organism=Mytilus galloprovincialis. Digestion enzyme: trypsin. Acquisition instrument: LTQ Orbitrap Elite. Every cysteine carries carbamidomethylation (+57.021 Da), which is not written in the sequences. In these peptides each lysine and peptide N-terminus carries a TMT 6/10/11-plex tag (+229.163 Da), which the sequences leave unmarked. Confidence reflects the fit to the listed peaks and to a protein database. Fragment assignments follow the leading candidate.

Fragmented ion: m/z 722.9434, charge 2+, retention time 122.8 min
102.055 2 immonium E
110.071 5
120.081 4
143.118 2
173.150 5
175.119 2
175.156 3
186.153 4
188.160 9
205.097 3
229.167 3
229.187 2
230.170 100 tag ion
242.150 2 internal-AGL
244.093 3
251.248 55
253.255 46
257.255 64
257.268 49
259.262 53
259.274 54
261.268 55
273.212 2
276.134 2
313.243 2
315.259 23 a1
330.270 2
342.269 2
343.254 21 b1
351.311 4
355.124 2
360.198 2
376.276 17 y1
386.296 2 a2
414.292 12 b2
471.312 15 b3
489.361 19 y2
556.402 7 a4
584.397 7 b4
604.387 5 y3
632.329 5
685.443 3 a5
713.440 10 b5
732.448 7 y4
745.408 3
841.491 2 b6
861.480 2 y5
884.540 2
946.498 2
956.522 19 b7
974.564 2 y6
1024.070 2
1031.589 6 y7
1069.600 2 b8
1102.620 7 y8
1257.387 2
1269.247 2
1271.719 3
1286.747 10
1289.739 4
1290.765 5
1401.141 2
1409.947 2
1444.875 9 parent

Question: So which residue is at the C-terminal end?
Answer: Lysine, symbol K.

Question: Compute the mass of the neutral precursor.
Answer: From (m/z − 1.00728) × 2 we get 1443.872 Da.

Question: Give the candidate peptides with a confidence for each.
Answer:
1. IAGLEQDLK (0.99)

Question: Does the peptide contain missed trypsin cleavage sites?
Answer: Zero missed sites.